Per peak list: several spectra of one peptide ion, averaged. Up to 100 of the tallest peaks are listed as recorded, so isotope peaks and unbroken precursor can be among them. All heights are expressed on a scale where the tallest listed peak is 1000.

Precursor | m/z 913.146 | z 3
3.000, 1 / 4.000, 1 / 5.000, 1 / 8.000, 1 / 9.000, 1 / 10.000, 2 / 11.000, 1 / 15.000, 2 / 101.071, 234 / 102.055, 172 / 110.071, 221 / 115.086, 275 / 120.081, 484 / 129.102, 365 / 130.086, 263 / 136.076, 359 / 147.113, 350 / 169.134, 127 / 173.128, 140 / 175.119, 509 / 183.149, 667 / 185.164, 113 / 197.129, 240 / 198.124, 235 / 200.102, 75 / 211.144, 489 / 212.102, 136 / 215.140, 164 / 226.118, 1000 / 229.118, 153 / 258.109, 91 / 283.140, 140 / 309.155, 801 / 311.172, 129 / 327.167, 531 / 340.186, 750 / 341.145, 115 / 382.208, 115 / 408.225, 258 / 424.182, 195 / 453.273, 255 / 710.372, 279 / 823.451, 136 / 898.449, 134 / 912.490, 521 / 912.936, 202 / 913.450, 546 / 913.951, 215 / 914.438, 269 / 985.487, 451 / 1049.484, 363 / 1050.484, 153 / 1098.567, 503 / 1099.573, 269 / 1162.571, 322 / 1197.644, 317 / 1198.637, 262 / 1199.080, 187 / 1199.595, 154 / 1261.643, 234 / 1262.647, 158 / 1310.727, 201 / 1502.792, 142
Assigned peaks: 175.12 y1 +R, 1049.48 y8, 1162.57 y9 +L, 1261.64 y10 +V, 1502.79 y12 +QL, 229.12 b2 +LD, 898.45 y7-CH4SO, 985.49 y8-CH4SO, 1098.57 y9-CH4SO, 1310.73 y11-CH4SO, 1197.64 y20-H2O^2+, 309.16 int. PQT-H2O, 327.17 int. PQT, 340.19 int. PIE, 341.15 int. DPQ, 453.27 int. PIEL, 710.37 int. PIELEQ, 101.07 Q immonium, 102.06 E immonium, 110.07 H immonium, 120.08 F immonium, 1050.48 y8 isotope, 1099.57 y9-CH4SO isotope, 1262.65 y10 isotope
Peptide call: LDPQTVPIELEQLVLSFNHM[+15.9949]IER (fairly high)
Molecular formula: C122H197N31O38S
Calculated monoisotopic mass: 2736.4157 Da
Share of listed intensity explained: 48%
Protein's organism: Escherichia coli

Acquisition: Organism: Escherichia coli. Ions fragmented via HCD.